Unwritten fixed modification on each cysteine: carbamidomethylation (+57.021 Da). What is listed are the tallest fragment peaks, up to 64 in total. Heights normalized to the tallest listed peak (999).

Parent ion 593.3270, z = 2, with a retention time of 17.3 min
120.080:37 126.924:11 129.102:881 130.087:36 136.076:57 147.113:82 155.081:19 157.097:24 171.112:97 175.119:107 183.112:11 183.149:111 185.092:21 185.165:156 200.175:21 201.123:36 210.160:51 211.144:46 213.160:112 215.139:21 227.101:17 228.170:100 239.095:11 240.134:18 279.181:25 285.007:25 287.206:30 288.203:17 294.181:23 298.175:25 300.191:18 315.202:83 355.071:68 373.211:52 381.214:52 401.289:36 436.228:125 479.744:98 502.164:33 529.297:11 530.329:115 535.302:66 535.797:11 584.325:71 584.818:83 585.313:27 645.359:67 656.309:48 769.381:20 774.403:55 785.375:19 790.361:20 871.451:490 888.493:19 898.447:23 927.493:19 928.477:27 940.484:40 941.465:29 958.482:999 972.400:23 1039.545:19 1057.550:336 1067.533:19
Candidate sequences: {"KVSPEDEIIR": 0.99}
Theoretical neutral mass: 1184.6401 Da
Precursor mass error: -0.6 ppm
Explained intensity: 57%
Backbone bonds with an ion: 9 of 9
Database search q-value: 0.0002
Species: Stylophora pistillata
Precursor neutral mass: 1184.639 Da
Order not shown by the fragments: none
Peak identities: y8 (958.48), y7 (871.45), y9 (1057.55), y7++ (436.23), y4 (530.33), y1 (175.12), b2 (228.17), y8++ (479.74), b3 (315.20), parent-NH3++ (584.82), parent-H2O++ (584.33), y5 (645.36), y6 (774.40), b2-H2O (210.16), b2-NH3 (211.14), y3 (401.29), a3 (287.21), y8-NH3 (941.47), b3-NH3 (298.18), SP-CO internal (157.10), b8 (898.45), a2 (200.18), SP internal (185.09), y9-H2O (1039.55), y2 (288.20), PE internal (227.10)

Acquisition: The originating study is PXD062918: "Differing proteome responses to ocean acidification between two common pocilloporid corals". Sample source (organism): Stylophora pistillata. Tissue lysed in 5% SDS buffer with grinding and sonication, reduced (DTT), alkylated (IAA), ethanol-precipitated, digested with trypsin, C18 SPE desalted; label-free LC-MS/MS on Q Exactive HF (P. damicornis) and Orbitrap Fusion Lumos. Protease used: trypsin. Ions fragmented via HCD.